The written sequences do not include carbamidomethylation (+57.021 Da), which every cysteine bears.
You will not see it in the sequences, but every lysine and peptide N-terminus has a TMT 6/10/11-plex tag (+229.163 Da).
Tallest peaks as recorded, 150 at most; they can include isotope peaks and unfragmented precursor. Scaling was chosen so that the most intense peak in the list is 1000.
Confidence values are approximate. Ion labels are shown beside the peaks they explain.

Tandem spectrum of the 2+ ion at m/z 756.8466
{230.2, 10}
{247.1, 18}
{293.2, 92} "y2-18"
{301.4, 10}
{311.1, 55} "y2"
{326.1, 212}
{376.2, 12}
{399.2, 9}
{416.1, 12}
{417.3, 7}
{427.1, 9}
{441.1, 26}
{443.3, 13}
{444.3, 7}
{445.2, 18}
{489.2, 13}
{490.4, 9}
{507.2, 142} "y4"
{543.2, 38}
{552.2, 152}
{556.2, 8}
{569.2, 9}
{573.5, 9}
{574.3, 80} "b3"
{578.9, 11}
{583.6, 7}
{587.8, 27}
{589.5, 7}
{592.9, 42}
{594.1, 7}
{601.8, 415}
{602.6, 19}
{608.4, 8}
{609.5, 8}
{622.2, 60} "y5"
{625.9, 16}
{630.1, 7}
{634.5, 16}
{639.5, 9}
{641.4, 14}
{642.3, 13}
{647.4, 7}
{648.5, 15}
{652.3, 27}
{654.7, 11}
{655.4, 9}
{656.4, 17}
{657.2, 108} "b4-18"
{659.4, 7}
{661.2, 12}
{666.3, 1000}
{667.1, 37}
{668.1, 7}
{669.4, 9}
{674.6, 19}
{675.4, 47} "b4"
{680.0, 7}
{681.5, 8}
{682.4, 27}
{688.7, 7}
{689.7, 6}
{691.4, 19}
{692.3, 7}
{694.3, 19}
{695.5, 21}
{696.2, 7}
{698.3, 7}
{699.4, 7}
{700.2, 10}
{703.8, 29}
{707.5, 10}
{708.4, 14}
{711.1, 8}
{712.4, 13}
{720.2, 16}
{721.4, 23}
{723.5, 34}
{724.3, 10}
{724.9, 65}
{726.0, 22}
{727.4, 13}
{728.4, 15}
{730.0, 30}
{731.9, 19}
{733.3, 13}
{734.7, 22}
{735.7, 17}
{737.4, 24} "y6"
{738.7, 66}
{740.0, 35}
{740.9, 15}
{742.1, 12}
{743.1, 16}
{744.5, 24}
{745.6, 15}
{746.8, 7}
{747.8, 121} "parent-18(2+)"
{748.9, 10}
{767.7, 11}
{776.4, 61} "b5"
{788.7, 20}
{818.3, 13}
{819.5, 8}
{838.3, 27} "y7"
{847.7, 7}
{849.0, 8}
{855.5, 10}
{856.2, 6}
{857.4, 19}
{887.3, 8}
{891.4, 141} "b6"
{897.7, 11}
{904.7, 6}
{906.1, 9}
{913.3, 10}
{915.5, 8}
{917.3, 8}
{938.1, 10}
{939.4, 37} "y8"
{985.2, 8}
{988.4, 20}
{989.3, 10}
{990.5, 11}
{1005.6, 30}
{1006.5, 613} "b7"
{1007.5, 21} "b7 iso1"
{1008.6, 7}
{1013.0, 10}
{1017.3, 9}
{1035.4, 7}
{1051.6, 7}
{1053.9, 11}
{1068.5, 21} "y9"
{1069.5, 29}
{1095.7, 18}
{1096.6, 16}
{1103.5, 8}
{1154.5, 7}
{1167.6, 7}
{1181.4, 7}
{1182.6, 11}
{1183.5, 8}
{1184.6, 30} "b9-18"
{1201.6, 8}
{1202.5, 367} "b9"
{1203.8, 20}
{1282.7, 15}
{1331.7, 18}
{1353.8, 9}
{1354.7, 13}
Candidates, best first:
1. SQETTDDPVEY | 99%
Mass error: -2.9 ppm; Matched intensity: 36%; Bond coverage: 7 of 10; Neutral mass: 1511.679 Da; Peptide ends: one end was not made by the enzyme

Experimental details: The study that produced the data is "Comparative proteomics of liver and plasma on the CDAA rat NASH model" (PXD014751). Taxonomy: Rattus norvegicus. Sample details: strain: Han Wistar (RjHan:WI); time: 12 weeks on diet; diet: CDAA and CSAA animals mixed in one TMT plex. Digestion enzyme: trypsin. Instrument: Orbitrap Fusion Lumos, CID. Fragment masses are of low resolution, good to about 0.5 m/z.